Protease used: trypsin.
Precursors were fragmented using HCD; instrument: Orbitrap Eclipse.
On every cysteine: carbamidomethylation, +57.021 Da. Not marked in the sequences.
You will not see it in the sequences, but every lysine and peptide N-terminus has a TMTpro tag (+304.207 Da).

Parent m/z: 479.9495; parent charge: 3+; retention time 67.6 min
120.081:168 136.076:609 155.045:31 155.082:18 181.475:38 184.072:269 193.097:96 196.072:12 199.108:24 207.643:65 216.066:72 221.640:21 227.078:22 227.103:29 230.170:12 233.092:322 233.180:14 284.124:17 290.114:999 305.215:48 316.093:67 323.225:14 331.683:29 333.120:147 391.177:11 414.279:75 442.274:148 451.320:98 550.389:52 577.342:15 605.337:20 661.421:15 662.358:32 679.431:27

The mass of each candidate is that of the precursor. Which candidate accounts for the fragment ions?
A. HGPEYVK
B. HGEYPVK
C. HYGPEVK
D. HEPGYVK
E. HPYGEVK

Select C (HYGPEVK).

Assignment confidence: near certain, 99%
Assigned peaks: 451.320 = y1; 550.389 = y2; 679.431 = y3; 442.274 = b1; 221.640 = b1++; 605.337 = b2; 662.358 = b3; 331.683 = b3++; 661.421 = y3-H2O; 414.279 = a1; 577.342 = a2; 284.124 = int. GPE; 136.076 = immonium Y; 305.215 = intact tag